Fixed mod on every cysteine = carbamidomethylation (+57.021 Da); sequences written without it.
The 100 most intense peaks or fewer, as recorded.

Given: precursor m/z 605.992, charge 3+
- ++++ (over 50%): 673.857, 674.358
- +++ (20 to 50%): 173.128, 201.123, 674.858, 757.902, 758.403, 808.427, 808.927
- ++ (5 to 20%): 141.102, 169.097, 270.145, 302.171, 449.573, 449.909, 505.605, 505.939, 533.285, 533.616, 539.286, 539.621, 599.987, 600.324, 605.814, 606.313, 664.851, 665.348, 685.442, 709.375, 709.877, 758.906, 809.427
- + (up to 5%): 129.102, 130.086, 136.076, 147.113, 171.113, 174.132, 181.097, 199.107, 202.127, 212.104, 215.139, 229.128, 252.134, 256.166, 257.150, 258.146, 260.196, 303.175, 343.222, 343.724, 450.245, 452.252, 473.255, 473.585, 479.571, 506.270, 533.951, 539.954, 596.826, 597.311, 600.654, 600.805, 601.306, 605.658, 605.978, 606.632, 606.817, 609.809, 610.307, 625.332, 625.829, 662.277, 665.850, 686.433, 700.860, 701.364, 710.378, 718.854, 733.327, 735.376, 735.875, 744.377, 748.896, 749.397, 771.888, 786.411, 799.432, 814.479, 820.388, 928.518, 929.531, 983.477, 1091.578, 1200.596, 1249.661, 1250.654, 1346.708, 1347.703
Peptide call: SITPAPGTYNEPRTALK
ID confidence: 0.99
Not ruled out: none in contention
Chemical formula: C80H130N22O26; Calculated monoisotopic mass: 1814.9527 Da; Explained intensity: 84%; Bonds covered: 12 of 16; Observed mass: 1814.954 Da; Order not fixed by the main ion series: S1-I2, P12-A15
Fragment ions:
147.113	y1 +K
260.196	y2 +L
685.442	y6
343.222	y6 2+
814.479	y7 +E
928.518	y8 +N
1091.578	y9 +Y
596.826	y10 2+ +T
1249.661	y11 +G
625.332	y11 2+
1346.708	y12 +P
673.857	y12 2+
709.375	y13 2+ +A
757.902	y14 2+ +P
505.605	y14 3+
808.427	y15 2+ +T
539.286	y15 3+
201.123	b2 +SI
302.171	b3 +T
129.102	y1-H2O
130.086	y1-NH3
664.851	y12-H2O 2+
665.348	y12-NH3 2+
700.860	y13-NH3 2+
748.896	y14-H2O 2+
452.252	b5-H2O
173.128	a2
599.987	p-H2O 3+
141.102	PA-CO internal
169.097	PA internal
171.113	TP-CO internal
181.097	TP-H2O internal
199.107	TP internal
215.139	IT internal
252.134	TPA-H2O internal
270.145	TPA internal
662.277	PGTYNE internal
136.076	immonium Y
174.132	a2 isotope
202.127	b2 isotope
303.175	b3 isotope
343.724	y6 2+ isotope
505.939	y14 3+ isotope
506.270	y14 3+ 2nd isotope
539.621	y15 3+ isotope
539.954	y15 3+ 2nd isotope
600.324	p-H2O 3+ isotope
600.654	p-H2O 3+ 2nd isotope
625.829	y11 2+ isotope
665.850	y12-NH3 2+ isotope
674.358	y12 2+ isotope
674.858	y12 2+ 2nd isotope
701.364	y13-NH3 2+ isotope
709.877	y13 2+ isotope
710.378	y13 2+ 2nd isotope
749.397	y14-H2O 2+ isotope
758.403	y14 2+ isotope
758.906	y14 2+ 2nd isotope
808.927	y15 2+ isotope
809.427	y15 2+ 2nd isotope
1347.703	y12 isotope

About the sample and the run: Sample conditions: run type: standard. Fragmentation was carried out by HCD. No biological sample was used; the peptides were synthesised.